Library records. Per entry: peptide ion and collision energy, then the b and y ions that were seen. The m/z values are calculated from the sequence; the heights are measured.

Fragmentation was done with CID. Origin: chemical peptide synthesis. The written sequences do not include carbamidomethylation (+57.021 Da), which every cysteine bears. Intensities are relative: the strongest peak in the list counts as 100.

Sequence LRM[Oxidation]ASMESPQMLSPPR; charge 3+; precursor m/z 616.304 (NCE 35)
- 175.1190 = 2 y1
- 185.1159 = 1 y3++
- 209.1176 = 3 b3++
- 270.1924 = 3 b2
- 272.1717 = 2 y2
- 285.1739 = 1 y5++
- 288.1521 = 1 b5++
- 350.6942 = 2 y6++
- 369.2245 = 67 y3
- 417.2278 = 4 b3
- 418.1937 = 5 b7++
- 456.2565 = 87 y4
- 461.7097 = 15 b8++
- 463.2498 = 75 y8++
- 488.2650 = 14 b4
- 506.7658 = 21 y9++
- 510.2361 = 10 b9++
- 569.3406 = 40 y5
- 571.2872 = 17 y10++
- 574.2654 = 37 b10++
- 575.2970 = 14 b5
- 636.8074 = 2 y11++
- 639.7856 = 55 b11++
- 680.3234 = 5 y12++
- 696.3276 = 100 b12++
- 700.3810 = 24 y6
- 706.3375 = 6 b6
- 739.8436 = 88 b13++
- 788.3701 = 9 b14++
- 789.3597 = 3 y14++
- 828.4396 = 11 y7
- 835.3801 = 9 b7
- 867.4102 = 5 y15++
- 922.4121 = 36 b8
- 925.4924 = 19 y8
- 1012.5244 = 2 y9
- 1019.4648 = 3 b9
- 1141.5670 = 1 y10
- 1147.5234 = 3 b10
- 1278.5640 = 1 b11
- 1478.6801 = 1 b13

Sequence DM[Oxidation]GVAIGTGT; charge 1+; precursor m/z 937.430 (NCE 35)
- 278.1347 = 1 y3
- 320.0911 = 2 b3
- 335.1561 = 1 y4
- 419.1595 = 5 b4
- 448.2402 = 17 y5
- 490.1966 = 19 b5
- 519.2773 = 28 y6
- 603.2807 = 100 b6
- 618.3457 = 2 y7
- 660.3021 = 23 b7
- 675.3672 = 20 y8
- 761.3498 = 58 b8
- 818.3713 = 72 b9
- 822.4026 = 11 y9

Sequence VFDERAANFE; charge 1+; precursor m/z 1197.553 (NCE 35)
- 362.1711 = 1 b3
- 409.1718 = 1 y3
- 480.2089 = 1 y4
- 491.2137 = 1 b4
- 551.2460 = 1 y5
- 647.3148 = 4 b5
- 707.3471 = 18 y6
- 718.3519 = 1 b6
- 789.3890 = 1 b7
- 836.3897 = 100 y7
- 903.4319 = 3 b8
- 951.4166 = 4 y8
- 1050.5004 = 5 b9
- 1098.4851 = 1 y9

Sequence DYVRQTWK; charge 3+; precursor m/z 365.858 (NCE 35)
- 147.1128 = 5 y1
- 167.0997 = 1 y2++
- 217.6235 = 2 y3++
- 267.6372 = 2 b4++
- 279.0975 = 17 b2
- 333.1921 = 5 y2
- 359.7034 = 30 y5++
- 378.1660 = 1 b3
- 382.1903 = 1 b6++
- 409.2376 = 100 y6++
- 434.2398 = 2 y3
- 490.7693 = 7 y7++
- 534.2671 = 1 b4
- 562.2984 = 1 y4
- 662.3256 = 1 b5
- 718.3995 = 1 y5
- 817.4679 = 1 y6

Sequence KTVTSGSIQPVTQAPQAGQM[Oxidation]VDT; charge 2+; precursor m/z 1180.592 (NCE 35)
- 430.2660 = 1 b4
- 481.1963 = 2 y4
- 517.2980 = 2 b5
- 574.3195 = 2 b6
- 600.3351 = 1 b12++
- 609.2549 = 1 y5
- 661.3515 = 2 b7
- 664.3644 = 1 b13++
- 666.2763 = 3 y6
- 737.3134 = 8 y7
- 748.4094 = 1 b15++
- 774.4356 = 15 b8
- 812.4387 = 1 b16++
- 865.3720 = 2 y8
- 876.4680 = 1 b18++
- 902.4942 = 68 b9
- 940.4973 = 3 b19++
- 962.4247 = 100 y9
- 999.5469 = 3 b10
- 1014.0150 = 10 b20++
- 1033.4619 = 40 y10
- 1063.5492 = 13 b21++
- 1098.6154 = 41 b11
- 1121.0626 = 28 b22++
- 1161.5205 = 11 y11
- 1199.6631 = 14 b12
- 1262.5681 = 20 y12
- 1327.7216 = 38 b13
- 1361.6366 = 1 y13
- 1398.7587 = 92 b14
- 1458.6893 = 66 y14
- 1495.8115 = 1 b15
- 1586.7479 = 11 y15
- 1623.8701 = 13 b16
- 1694.9072 = 17 b17
- 1699.8319 = 1 y16
- 1751.9286 = 4 b18
- 1786.8640 = 1 y17
- 1843.8855 = 2 y18
- 1879.9872 = 4 b19
- 1930.9175 = 1 y19

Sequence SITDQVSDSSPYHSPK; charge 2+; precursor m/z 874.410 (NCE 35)
- 244.1656 = 1 y2
- 302.1711 = 2 b3
- 331.1976 = 9 y3
- 417.1980 = 3 b4
- 468.2565 = 5 y4
- 509.2354 = 1 y9++
- 545.2566 = 6 b5
- 552.7515 = 2 y10++
- 602.2856 = 1 y11++
- 631.3198 = 2 y5
- 644.3250 = 14 b6
- 666.3149 = 10 y12++
- 709.3151 = 2 b13++
- 723.8284 = 9 y13++
- 728.3726 = 33 y6
- 731.3570 = 4 b7
- 774.3522 = 46 y14++
- 801.3575 = 2 b15++
- 815.4046 = 21 y7
- 830.8943 = 5 y15++
- 846.3840 = 15 b8
- 902.4366 = 45 y8
- 933.4160 = 3 b9
- 1017.4636 = 17 y9
- 1020.4480 = 4 b10
- 1104.4956 = 100 y10
- 1117.5007 = 6 b11
- 1203.5641 = 26 y11
- 1280.5641 = 1 b12
- 1331.6227 = 3 y12
- 1417.6230 = 18 b13
- 1446.6495 = 3 y13
- 1504.6550 = 12 b14
- 1547.6973 = 1 y14
- 1601.7078 = 1 b15

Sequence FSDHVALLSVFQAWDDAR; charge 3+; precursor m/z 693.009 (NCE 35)
- 235.1077 = 1 b2
- 244.1004 = 3 b4++
- 246.1561 = 12 y2
- 329.1532 = 1 b6++
- 331.6483 = 2 y5++
- 350.1347 = 1 b3
- 361.1830 = 10 y3
- 367.1668 = 2 y6++
- 431.1961 = 6 y7++
- 442.2372 = 5 b8++
- 476.2100 = 30 y4
- 485.7533 = 6 b9++
- 487.1936 = 3 b4
- 504.7303 = 33 y8++
- 535.2875 = 19 b10++
- 554.2645 = 8 y9++
- 586.2620 = 11 b5
- 597.7805 = 9 y10++
- 608.8217 = 14 b11++
- 654.3226 = 7 y11++
- 657.2991 = 11 b6
- 662.2892 = 100 y5
- 672.8510 = 54 b12++
- 708.3695 = 41 b13++
- 710.8646 = 2 y12++
- 733.3264 = 73 y6
- 746.3832 = 4 y13++
- 770.3832 = 7 b7
- 801.4092 = 27 b14++
- 858.9227 = 11 b15++
- 861.3849 = 31 y7
- 864.4468 = 2 y15++
- 883.4672 = 18 b8
- 916.4361 = 27 b16++
- 965.4763 = 4 y17++
- 970.4993 = 10 b9
- 1008.4534 = 29 y8
- 1069.5676 = 14 b10
- 1107.5217 = 2 y9
- 1194.5538 = 3 y10
- 1216.6361 = 5 b11
- 1415.7318 = 1 b13